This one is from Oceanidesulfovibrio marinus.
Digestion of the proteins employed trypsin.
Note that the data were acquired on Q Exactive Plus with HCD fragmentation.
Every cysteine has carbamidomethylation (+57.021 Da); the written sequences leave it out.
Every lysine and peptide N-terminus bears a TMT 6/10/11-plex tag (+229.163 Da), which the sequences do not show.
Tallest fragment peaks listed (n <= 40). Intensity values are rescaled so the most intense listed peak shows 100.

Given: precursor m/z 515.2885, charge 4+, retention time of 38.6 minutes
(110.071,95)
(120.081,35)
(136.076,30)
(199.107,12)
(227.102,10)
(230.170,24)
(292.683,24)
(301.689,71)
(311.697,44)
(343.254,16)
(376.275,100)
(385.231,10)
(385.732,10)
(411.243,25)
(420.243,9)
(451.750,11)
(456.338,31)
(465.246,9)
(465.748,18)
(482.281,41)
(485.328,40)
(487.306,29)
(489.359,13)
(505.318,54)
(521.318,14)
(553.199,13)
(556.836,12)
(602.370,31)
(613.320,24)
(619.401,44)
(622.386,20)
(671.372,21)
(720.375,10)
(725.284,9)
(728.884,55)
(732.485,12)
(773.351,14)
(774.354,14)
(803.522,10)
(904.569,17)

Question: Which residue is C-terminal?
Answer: K, lysine.

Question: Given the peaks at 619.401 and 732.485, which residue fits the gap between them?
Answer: The distance between the peaks is 113.084, which fits the residue mass of leucine or isoleucine (L/I), 113.084.

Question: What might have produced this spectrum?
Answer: ILYIATHANDDPEK [99%]

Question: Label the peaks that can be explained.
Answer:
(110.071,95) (imm H)
(120.081,35) (n/a)
(136.076,30) (imm Y)
(199.107,12) (internal PE-CO)
(227.102,10) (internal PE)
(230.170,24) (intact tag)
(292.683,24) (y3-H2O(2+))
(301.689,71) (y3(2+))
(311.697,44) (n/a)
(343.254,16) (b1)
(376.275,100) (y1)
(385.231,10) (n/a)
(385.732,10) (n/a)
(411.243,25) (n/a)
(420.243,9) (n/a)
(451.750,11) (n/a)
(456.338,31) (b2)
(465.246,9) (n/a)
(465.748,18) (n/a)
(482.281,41) (n/a)
(485.328,40) (n/a)
(487.306,29) (y2-H2O)
(489.359,13) (n/a)
(505.318,54) (y2)
(521.318,14) (b7(2+))
(553.199,13) (n/a)
(556.836,12) (b8(2+))
(602.370,31) (y3)
(613.320,24) (n/a)
(619.401,44) (b3)
(622.386,20) (n/a)
(671.372,21) (b10(2+))
(720.375,10) (y11(2+))
(725.284,9) (n/a)
(728.884,55) (b11(2+))
(732.485,12) (b4)
(773.351,14) (n/a)
(774.354,14) (n/a)
(803.522,10) (b5)
(904.569,17) (b6)

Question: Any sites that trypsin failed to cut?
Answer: None present.